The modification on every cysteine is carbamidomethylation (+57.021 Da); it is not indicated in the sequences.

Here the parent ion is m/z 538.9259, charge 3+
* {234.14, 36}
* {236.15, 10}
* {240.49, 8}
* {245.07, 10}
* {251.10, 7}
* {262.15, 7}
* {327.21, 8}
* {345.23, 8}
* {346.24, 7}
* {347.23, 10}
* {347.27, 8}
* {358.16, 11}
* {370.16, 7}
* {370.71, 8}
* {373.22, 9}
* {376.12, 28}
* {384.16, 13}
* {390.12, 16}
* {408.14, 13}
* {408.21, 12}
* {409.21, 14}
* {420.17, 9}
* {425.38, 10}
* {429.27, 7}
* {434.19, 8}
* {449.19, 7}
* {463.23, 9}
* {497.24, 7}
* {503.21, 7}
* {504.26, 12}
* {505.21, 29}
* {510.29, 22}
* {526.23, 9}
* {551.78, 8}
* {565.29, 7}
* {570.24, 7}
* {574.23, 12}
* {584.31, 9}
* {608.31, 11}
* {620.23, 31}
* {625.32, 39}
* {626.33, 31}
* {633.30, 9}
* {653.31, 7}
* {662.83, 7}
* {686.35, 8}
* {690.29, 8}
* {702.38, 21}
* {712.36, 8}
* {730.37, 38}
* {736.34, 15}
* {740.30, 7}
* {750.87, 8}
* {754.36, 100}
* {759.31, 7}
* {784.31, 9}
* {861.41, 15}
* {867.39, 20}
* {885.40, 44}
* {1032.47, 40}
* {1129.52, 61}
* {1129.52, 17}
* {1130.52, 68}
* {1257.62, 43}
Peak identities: 234.14 [y2]; 347.23 [y3]; 510.29 [y4]; 625.32 [y5]; 754.36 [y6]; 885.40 [y7]; 1032.47 [y8]; 1129.52 [y9]; 1257.62 [y10]; 245.07 [b2]; 358.16 [b3]; 730.37 [b6]; 861.41 [b7]; 736.34 [y6-H2O]; 867.39 [y7-H2O]; 565.29 [b5-H2O]; 712.36 [b6-H2O]; 702.38 [a6]; 376.12 [int(MED)]; 390.12 [int(EDY-H2O)]; 408.14 [int(EDY)]; 504.26 [int(KPFM)]; 505.21 [int(PFME)]; 620.23 [int(PFMED)]
Proposed peptide: DELKPFMEDYLSK [secure, 99%]
Modifications: none
Theoretical neutral mass: 1613.7647 Da
Precursor mass error: -5.5 ppm
Backbone bonds with an ion: 10 of 12
Precursor neutral mass: 1613.756 Da

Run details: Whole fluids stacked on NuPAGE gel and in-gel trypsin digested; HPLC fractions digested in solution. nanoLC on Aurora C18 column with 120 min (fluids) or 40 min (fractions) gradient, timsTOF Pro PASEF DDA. Digested with trypsin. Acquisition instrument: timsTOF Pro.